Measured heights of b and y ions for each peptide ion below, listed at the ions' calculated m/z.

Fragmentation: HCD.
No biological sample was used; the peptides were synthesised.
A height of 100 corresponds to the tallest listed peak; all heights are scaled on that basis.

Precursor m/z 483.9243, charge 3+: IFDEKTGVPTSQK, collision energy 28
147.113 <5> y(1)+
261.160 <15> b(2)+
275.171 <2> y(2)+
280.656 <52> y(5)++
362.203 <8> y(3)+
376.187 <3> b(3)+
463.251 <10> y(4)+
473.272 <12> y(9)++
505.229 <2> b(4)+
537.793 <20> y(10)++
560.304 <82> y(5)+
595.307 <77> y(11)++
633.324 <1> b(5)+
659.372 <3> y(6)+
668.841 <100> y(12)++
716.394 <13> y(7)+
791.393 <7> b(7)+
817.441 <19> y(8)+
890.462 <7> b(8)+
945.536 <3> y(9)+

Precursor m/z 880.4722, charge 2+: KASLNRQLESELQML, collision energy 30
132.102 <7> y(1)+
200.139 <3> b(2)+
263.142 <17> y(2)+
391.201 <10> y(3)+
520.796 <8> b(9)++
564.312 <7> b(10)++
628.833 <36> b(11)++
685.375 <48> b(12)++
749.405 <100> b(13)++
798.458 <4> b(7)+
814.925 <35> b(14)++
816.425 <3> y(14)++
911.542 <9> b(8)+
1040.585 <19> b(9)+
1127.617 <5> b(10)+
1256.659 <15> b(11)+
1369.743 <15> b(12)+
1497.802 <4> b(13)+

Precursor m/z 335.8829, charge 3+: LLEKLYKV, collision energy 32
118.086 <35> y(1)+
227.175 <10> b(2)+
246.181 <100> y(2)+
325.715 <13> y(5)++
390.237 <5> y(6)++
409.245 <55> y(3)+
446.779 <9> y(7)++
484.313 <39> b(4)+
522.329 <34> y(4)+
650.424 <45> y(5)+
779.466 <24> y(6)+

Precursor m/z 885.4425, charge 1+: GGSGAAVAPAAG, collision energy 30
218.114 <5> y(3)+
315.166 <100> y(4)+
330.141 <11> b(5)+
386.203 <67> y(5)+
401.178 <43> b(6)+
500.246 <38> b(7)+
571.283 <42> b(8)+
739.373 <8> b(10)+
810.410 <8> b(11)+

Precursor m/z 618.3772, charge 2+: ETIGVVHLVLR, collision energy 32
175.119 <29> y(1)+
231.098 <23> b(2)+
288.203 <14> y(2)+
319.211 <17> y(5)++
368.745 <12> y(6)++
387.271 <14> y(3)+
401.203 <14> b(4)+
418.279 <3> y(7)++
446.790 <34> y(8)++
500.271 <5> b(5)+
500.355 <26> y(4)+
503.332 <34> y(9)++
553.856 <11> y(10)++
599.340 <3> b(6)+
637.414 <73> y(5)+
736.483 <90> y(6)+
835.551 <21> y(7)+
849.483 <5> b(8)+
892.573 <100> y(8)+
1005.657 <29> y(9)+

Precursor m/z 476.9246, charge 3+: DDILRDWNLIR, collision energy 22
175.119 <2> y(1)+
231.061 <20> b(2)+
288.203 <8> y(2)+
344.145 <9> b(3)+
401.287 <11> y(3)+
457.722 <1> b(7)++
486.772 <20> y(7)++
514.743 <2> b(8)++
515.330 <12> y(4)+
543.314 <100> y(8)++
571.285 <2> b(9)++
599.856 <81> y(9)++
657.370 <7> y(10)++
701.409 <1> y(5)+
728.357 <2> b(6)+
816.436 <2> y(6)+
914.437 <2> b(7)+
1028.480 <2> b(8)+

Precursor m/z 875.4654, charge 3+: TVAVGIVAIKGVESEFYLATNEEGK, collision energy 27
147.113 <5> y(1)+
201.123 <63> b(2)+
204.134 <16> y(2)+
272.160 <85> b(3)+
333.177 <11> y(3)+
371.229 <23> b(4)+
428.250 <11> b(5)+
431.219 <2> y(8)++
462.219 <7> y(4)+
512.751 <2> y(9)++
541.334 <16> b(6)+
576.262 <25> y(5)+
586.285 <3> y(10)++
619.379 <5> b(13)++
640.403 <9> b(7)+
662.895 <3> b(14)++
677.310 <57> y(6)+
711.440 <8> b(8)+
727.417 <15> b(15)++
748.347 <100> y(7)+
800.951 <9> b(16)++
824.524 <10> b(9)+
861.431 <68> y(8)+
882.483 <5> b(17)++
900.936 <14> y(16)++
939.025 <3> b(18)++
957.478 <16> y(17)++
992.997 <20> y(18)++
1009.640 <4> b(11)+
1024.495 <50> y(9)+
1042.531 <40> y(19)++
1099.073 <13> y(20)++
1108.709 <9> b(12)+
1127.584 <81> y(21)++
1146.610 <2> b(22)++
1171.563 <32> y(10)+
1177.118 <25> y(22)++
1212.636 <54> y(23)++
1237.751 <6> b(13)+
1300.606 <4> y(11)+
1387.638 <9> y(12)+
1453.826 <9> b(15)+
1516.680 <6> y(13)+
1600.895 <5> b(16)+
1672.770 <12> y(15)+
1800.865 <4> y(16)+

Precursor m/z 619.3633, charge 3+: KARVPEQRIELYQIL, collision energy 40
132.102 <34> y(1)+
200.139 <1> b(2)+
245.186 <20> y(2)+
356.240 <14> b(3)+
455.309 <6> b(4)+
483.286 <15> b(8)++
539.828 <4> b(9)++
604.349 <100> b(10)++
660.891 <58> b(11)++
681.404 <17> b(6)+
742.423 <59> b(12)++
750.925 <48> y(12)++
806.452 <57> b(13)++
809.463 <2> b(7)+

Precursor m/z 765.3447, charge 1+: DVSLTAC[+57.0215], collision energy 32
179.048 <100> y(1)+
215.103 <42> b(2)+
250.086 <52> y(2)+
302.135 <56> b(3)+
351.133 <40> y(3)+
415.219 <10> b(4)+
464.217 <6> y(4)+
516.266 <19> b(5)+
587.304 <3> b(6)+

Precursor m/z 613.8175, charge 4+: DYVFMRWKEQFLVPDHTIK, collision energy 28
147.113 <6> y(1)+
249.655 <1> y(4)++
279.098 <30> b(2)+
355.695 <49> y(6)++
361.245 <3> y(3)+
378.166 <14> b(3)+
405.229 <4> y(7)++
498.303 <9> y(4)+
510.911 <3> b(11)+++
525.234 <3> b(4)+
548.606 <1> b(12)+++
599.665 <1> y(14)+++
613.330 <20> y(5)+
643.345 <1> y(15)+++
692.368 <34> y(16)+++
710.383 <100> y(6)+
725.391 <36> y(17)+++
765.864 <27> b(11)++
809.452 <13> y(7)+
812.376 <4> b(6)+
822.406 <27> b(12)++
871.940 <9> b(13)++
922.536 <1> y(8)+
998.455 <3> b(7)+
1153.575 <1> b(18)++

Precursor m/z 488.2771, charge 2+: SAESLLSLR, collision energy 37
159.076 <79> b(2)+
175.119 <39> y(1)+
244.663 <1> y(4)++
288.119 <15> b(3)+
288.203 <11> y(2)+
375.151 <4> b(4)+
375.235 <65> y(3)+
488.319 <100> y(4)+
601.403 <39> y(5)+
688.435 <100> y(6)+
817.478 <70> y(7)+
888.515 <3> y(8)+